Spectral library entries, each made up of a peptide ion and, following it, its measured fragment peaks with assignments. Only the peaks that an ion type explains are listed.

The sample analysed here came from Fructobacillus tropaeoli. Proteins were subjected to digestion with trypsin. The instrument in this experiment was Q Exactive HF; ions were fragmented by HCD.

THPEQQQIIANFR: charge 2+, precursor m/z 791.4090
peak 70.066 I=26 immonium P
peak 86.097 I=6 immonium L/I
peak 101.071 I=4 immonium Q
peak 110.072 I=10 immonium H
peak 120.081 I=5 immonium F
peak 175.119 I=5 y1
peak 199.107 I=7 PE-CO internal
peak 211.118 I=14 a2
peak 221.102 I=4 b2-H2O
peak 227.102 I=8 PE internal
peak 235.117 I=3 HP internal
peak 239.114 I=100 b2
peak 355.161 I=10 PEQ internal
peak 436.229 I=4 y3
peak 483.219 I=3 PEQQ internal
peak 507.267 I=10 y4
peak 620.353 I=8 y5
peak 672.358 I=4 y11++
peak 733.436 I=4 y6
Estimated probability: 99%

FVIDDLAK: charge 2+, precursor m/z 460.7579
peak 72.081 I=26 immonium V
peak 84.081 I=5 immonium K-NH3
peak 86.097 I=56 immonium L/I
peak 120.081 I=100 immonium F
peak 129.102 I=8 y1-H2O
peak 147.113 I=7 y1
peak 218.150 I=10 y2
peak 219.149 I=41 a2
peak 229.118 I=4 ID internal
peak 247.143 I=8 b2
peak 331.234 I=5 y3
peak 344.145 I=12 IDD internal
peak 415.182 I=6 DDLA internal
peak 429.235 I=3 y4-NH3
peak 446.258 I=5 y4
peak 457.229 I=2 IDDL internal
peak 561.289 I=6 y5
peak 674.370 I=13 y6
Estimated probability: 99%

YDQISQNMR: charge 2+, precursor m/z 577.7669
peak 84.045 I=25 immonium Q-NH3
peak 86.097 I=42 immonium L/I
peak 88.040 I=4 immonium D
peak 101.071 I=73 immonium Q
peak 136.076 I=100 immonium Y
peak 175.119 I=15 y1
peak 244.093 I=14 DQ internal
peak 251.102 I=18 a2
peak 279.098 I=18 b2
peak 306.160 I=6 y2
peak 407.155 I=24 b3
peak 420.203 I=8 y3
peak 531.235 I=3 y4-NH3
peak 548.262 I=8 y4
peak 618.270 I=5 y5-NH3
peak 635.293 I=59 y5
peak 748.380 I=14 y6
peak 876.440 I=4 y7
Estimated probability: 99%

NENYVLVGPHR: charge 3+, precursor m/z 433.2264
peak 70.066 I=13 immonium P
peak 72.081 I=100 immonium V
peak 84.045 I=8 immonium E-H2O
peak 86.097 I=50 immonium L/I
peak 87.056 I=30 a1
peak 102.055 I=17 immonium E
peak 136.075 I=39 immonium Y
peak 175.119 I=26 y1
peak 185.165 I=18 VL-CO internal
peak 213.159 I=10 VL internal
peak 216.098 I=18 a2
peak 226.082 I=8 b2-H2O
peak 227.066 I=4 b2-NH3
peak 235.143 I=8 YV-CO internal
peak 244.092 I=18 b2
peak 250.118 I=18 NY-CO internal
peak 263.139 I=8 YV internal
peak 278.114 I=10 NY internal
peak 312.178 I=8 y2
peak 358.135 I=7 b3
peak 377.182 I=10 NYV internal
peak 389.144 I=10 ENY-H2O internal
peak 407.155 I=4 ENY internal
peak 409.230 I=18 y3
peak 466.252 I=67 y4
peak 521.198 I=6 b4
peak 565.320 I=29 y5
peak 678.402 I=19 y6
Estimated probability: 99%